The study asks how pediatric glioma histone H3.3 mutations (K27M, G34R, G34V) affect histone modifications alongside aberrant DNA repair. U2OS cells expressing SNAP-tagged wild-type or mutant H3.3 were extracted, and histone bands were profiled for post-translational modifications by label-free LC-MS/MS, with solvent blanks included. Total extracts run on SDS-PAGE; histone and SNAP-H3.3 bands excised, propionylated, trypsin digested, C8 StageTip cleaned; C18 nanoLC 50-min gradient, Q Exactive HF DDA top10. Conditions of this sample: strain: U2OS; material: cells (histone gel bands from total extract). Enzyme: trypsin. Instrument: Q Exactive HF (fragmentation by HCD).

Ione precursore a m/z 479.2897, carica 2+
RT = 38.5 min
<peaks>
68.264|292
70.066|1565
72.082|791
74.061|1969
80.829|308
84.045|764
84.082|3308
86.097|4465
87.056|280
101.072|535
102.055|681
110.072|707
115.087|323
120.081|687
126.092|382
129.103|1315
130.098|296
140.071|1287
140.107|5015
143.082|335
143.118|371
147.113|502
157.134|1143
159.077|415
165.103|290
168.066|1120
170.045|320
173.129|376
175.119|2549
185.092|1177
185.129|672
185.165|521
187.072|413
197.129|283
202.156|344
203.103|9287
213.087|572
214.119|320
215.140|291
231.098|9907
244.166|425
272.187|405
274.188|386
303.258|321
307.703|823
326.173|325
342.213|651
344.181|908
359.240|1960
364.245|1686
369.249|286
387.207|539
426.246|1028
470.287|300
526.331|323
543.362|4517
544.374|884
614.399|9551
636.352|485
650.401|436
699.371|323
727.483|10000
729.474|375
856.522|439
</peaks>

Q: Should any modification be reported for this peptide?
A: Yes; propionylation on K5 and propionylation on K6.

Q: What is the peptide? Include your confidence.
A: TELAK[Propionyl]K[Propionyl]R [0.90]

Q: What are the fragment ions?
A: 74.061 [a1], 84.045 [immonium E-18], 86.097 [immonium L/I], 102.055 [immonium E], 157.134 [LA-28 internal], 175.119 [y1], 185.129 [LA internal], 203.103 [a2], 213.087 [b2-18], 231.098 [b2], 307.703 [y4^2], 326.173 [b3-18], 342.213 [y2-17], 344.181 [b3], 359.240 [y2], 364.245 [y5^2], 369.249 [K[Propionyl]K[Propionyl] internal], 470.287 [precursor-18^2], 526.331 [y3-17], 543.362 [y3], 614.399 [y4], 727.483 [y5], 856.522 [y6]

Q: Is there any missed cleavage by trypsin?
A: None were missed.

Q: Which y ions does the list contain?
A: y1, y2, y3, y4, y5 and y6.

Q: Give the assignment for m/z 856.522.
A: The signal at m/z 856.522 corresponds to y6, namely the last 6 residues (ELAKKR), charge 1+.

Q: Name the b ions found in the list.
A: b2 and b3.